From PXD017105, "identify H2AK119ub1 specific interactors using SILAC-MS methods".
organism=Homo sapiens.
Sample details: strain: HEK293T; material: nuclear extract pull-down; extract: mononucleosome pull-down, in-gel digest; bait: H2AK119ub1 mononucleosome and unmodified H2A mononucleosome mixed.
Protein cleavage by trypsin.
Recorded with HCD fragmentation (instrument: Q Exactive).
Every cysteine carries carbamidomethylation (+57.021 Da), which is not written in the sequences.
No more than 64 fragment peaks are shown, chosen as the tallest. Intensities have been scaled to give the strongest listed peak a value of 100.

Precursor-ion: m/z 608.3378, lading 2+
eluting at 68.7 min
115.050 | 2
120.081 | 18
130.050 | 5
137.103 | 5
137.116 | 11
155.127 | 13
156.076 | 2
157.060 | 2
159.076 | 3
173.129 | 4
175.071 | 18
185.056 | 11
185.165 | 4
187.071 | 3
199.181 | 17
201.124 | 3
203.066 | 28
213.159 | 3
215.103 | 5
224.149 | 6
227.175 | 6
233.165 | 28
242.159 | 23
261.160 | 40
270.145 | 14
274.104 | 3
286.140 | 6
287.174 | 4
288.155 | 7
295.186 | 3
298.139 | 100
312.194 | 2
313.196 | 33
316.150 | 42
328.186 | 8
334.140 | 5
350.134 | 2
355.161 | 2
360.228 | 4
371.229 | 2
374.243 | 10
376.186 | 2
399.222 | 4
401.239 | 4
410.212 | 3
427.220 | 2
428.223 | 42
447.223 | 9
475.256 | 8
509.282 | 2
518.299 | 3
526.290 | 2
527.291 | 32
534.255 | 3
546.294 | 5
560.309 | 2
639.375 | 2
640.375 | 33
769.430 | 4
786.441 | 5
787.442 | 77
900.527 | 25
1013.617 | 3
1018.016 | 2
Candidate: DSLIFLVDASK(+8)
Match probability: 99%
Modified residues: a heavy SILAC label on K11
Molecular formula: C49[13C]6H90N10[15N]2O18
Calculated mass: 1214.6638 Da
Matched intensity: 89%
Bonds covered: 9 of 10
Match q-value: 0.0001
Precursor neutral mass: 1214.661 Da
Stretches of unproven order: D1-S2
Ion assignments:
115.050 | 2 "?"
120.081 | 18 "imm(F)"
130.050 | 5 "?"
137.103 | 5 "?"
137.116 | 11 "y1-H2O"
155.127 | 13 "y1"
156.076 | 2 "?"
157.060 | 2 "?"
159.076 | 3 "int. AS"
173.129 | 4 "int. SL-CO"
175.071 | 18 "a2"
185.056 | 11 "b2-H2O"
185.165 | 4 "int. LV-CO"
187.071 | 3 "int. DA"
199.181 | 17 "int. LI-CO"
201.124 | 3 "int. SL"
203.066 | 28 "b2"
213.159 | 3 "int. LV"
215.103 | 5 "int. VD"
224.149 | 6 "y2-H2O"
227.175 | 6 "int. LI"
233.165 | 28 "int. IF-CO"
242.159 | 23 "y2"
261.160 | 40 "int. IF"
270.145 | 14 "?"
274.104 | 3 "int. DAS"
286.140 | 6 "int. VDA"
287.174 | 4 "?"
288.155 | 7 "a3"
295.186 | 3 "y3-H2O"
298.139 | 100 "b3-H2O"
312.194 | 2 "?"
313.196 | 33 "y3"
316.150 | 42 "b3"
328.186 | 8 "int. LVD"
334.140 | 5 "?"
350.134 | 2 "?"
355.161 | 2 "?"
360.228 | 4 "int. FLV"
371.229 | 2 "?"
374.243 | 10 "int. LIF"
376.186 | 2 "?"
399.222 | 4 "int. LVDA"
401.239 | 4 "?"
410.212 | 3 "y4-H2O"
427.220 | 2 "?"
428.223 | 42 "y4"
447.223 | 9 "?"
475.256 | 8 "int. FLVD"
509.282 | 2 "y5-H2O"
518.299 | 3 "?"
526.290 | 2 "?"
527.291 | 32 "y5"
534.255 | 3 "?"
546.294 | 5 "?"
560.309 | 2 "?"
639.375 | 2 "?"
640.375 | 33 "y6"
769.430 | 4 "y7-H2O"
786.441 | 5 "?"
787.442 | 77 "y7"
900.527 | 25 "y8"
1013.617 | 3 "y9"
1018.016 | 2 "?"